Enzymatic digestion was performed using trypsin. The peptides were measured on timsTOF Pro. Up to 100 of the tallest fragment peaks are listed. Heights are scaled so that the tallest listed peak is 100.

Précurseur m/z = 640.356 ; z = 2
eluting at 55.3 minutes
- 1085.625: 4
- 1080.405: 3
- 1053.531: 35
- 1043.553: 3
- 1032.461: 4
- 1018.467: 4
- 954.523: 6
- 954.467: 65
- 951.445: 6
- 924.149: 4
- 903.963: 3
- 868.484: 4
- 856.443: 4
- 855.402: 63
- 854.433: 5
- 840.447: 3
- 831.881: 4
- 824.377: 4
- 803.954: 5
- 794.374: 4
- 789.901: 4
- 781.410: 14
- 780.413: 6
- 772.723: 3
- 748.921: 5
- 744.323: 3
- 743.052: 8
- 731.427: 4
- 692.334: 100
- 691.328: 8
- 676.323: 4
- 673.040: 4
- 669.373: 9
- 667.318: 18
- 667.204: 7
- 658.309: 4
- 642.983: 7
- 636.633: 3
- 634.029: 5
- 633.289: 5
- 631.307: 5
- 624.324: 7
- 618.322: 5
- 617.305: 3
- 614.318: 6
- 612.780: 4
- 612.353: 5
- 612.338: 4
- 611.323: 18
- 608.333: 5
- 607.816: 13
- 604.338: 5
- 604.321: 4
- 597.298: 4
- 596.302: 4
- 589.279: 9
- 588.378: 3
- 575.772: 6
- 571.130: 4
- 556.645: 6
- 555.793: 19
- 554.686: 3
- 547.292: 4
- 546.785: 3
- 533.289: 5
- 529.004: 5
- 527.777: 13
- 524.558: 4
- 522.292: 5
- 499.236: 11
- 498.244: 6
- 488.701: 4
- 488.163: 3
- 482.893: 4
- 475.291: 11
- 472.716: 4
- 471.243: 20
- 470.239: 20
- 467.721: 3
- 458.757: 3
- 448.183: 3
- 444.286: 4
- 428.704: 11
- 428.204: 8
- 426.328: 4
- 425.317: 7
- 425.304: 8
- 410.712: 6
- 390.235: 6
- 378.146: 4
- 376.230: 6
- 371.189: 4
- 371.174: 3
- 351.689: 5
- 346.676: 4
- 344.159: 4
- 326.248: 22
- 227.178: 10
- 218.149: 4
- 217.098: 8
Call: LLVVEDHADIR
Est. probability: 85%
Next best: something else [15%]
PTMs: none; Formula: C56H94N16O18; Calculated mass: 1278.6932 Da; Intensity explained: 28%; Cleavages seen: 4 of 10; Precursor neutral mass: 1278.697 Da
Interpreted peaks: 611.323 y5 | 855.402 y7 | 428.204 y7^2+ | 954.467 y8 | 1053.531 y9 | 227.178 b2 | 326.248 b3 | 425.317 b4 | 669.373 b6